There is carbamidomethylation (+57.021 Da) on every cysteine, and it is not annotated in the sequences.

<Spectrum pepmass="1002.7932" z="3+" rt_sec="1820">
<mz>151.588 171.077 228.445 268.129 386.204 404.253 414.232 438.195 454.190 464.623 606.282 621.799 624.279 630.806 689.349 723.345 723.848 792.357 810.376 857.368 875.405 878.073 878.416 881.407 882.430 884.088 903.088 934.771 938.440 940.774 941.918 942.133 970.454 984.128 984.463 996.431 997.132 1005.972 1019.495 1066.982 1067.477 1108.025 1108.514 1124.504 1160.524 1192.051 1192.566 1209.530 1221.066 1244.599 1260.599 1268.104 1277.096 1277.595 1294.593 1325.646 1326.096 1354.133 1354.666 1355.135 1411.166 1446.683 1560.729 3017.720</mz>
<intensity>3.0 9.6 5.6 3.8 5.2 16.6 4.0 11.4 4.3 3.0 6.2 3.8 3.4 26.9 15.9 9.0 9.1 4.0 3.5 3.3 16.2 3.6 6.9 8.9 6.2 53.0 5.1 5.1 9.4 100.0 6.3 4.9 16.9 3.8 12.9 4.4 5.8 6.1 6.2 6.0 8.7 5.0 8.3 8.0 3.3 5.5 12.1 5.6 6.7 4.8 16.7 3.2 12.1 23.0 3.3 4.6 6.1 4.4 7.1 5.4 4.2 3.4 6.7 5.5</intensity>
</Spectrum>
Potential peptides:
1. GEP[+15.9949]GPP[+15.9949]GPAGFAGPP[+15.9949]GADGQP[+15.9949]GAKGEP[+15.9949]GDTGVK, less likely
Neutral mass: 3005.358 Da
Fragment assignments: 268.129: int. P[+15.9949]GP | 386.204: int. AKGE | 404.253: y4 | 438.195: int. P[+15.9949]GPP[+15.9949]G | 454.190: b5 | 689.349: y7 | 792.357: b9 | 875.405: y9 | 903.088: y30+++ | 940.774: y31+++ | 970.454: y21++ | 996.431: b11 | 997.132: prec-NH3+++ | 1005.972: y22++ | 1067.477: b12 | 1108.025: y24++ | 1124.504: b13 | 1192.051: y26++ | 1244.599: y13 | 1268.104: y28-H2O++ | 1277.096: y28++ | 1277.595: y28++ isotope | 1325.646: y29++ | 1354.133: y30++ | 1354.666: y14-H2O

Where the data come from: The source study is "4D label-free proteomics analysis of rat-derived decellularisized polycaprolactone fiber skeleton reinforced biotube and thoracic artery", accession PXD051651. The sample is from Rattus norvegicus. Sample conditions: material: decellularized polycaprolactone fiber reinforced biotube. Enzyme: trypsin. Mass spectrometer Orbitrap Fusion, fragmentation HCD.